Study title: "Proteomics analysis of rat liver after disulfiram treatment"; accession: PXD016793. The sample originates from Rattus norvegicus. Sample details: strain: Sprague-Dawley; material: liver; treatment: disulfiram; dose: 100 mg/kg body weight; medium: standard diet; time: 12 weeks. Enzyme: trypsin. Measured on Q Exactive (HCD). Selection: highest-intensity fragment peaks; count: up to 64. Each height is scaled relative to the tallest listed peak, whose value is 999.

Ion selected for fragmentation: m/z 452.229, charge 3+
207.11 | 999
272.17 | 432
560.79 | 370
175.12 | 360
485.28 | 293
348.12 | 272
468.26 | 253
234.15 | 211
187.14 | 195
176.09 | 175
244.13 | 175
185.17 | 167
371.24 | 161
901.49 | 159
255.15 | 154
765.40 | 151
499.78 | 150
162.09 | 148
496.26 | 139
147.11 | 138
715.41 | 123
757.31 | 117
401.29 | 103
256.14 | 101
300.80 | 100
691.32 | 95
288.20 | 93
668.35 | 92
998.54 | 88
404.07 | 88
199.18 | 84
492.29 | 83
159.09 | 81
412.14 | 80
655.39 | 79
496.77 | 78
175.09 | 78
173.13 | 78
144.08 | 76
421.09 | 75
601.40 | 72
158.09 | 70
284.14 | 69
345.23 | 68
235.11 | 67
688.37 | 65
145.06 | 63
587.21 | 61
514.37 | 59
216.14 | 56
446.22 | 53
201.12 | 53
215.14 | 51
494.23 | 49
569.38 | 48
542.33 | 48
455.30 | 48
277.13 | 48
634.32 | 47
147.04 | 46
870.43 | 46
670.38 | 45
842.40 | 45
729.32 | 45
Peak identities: 158.09 [y1-NH3], 173.13 [int(SL-CO)], 175.12 [y1], 201.12 [int(SL)], 207.11 [a2], 235.11 [b2], 255.15 [y2-NH3], 272.17 [y2], 371.24 [y3], 468.26 [y4-NH3], 485.28 [y4], 560.79 [y10^2], 587.21 [b5], 634.32 [y11^2], 655.39 [y6], 729.32 [a7], 757.31 [b7]
Best match: SFENSLGINVPR with a sodium ion in place of a proton (+21.982 Da); the site is not settled (90%)
Taxon: Rattus norvegicus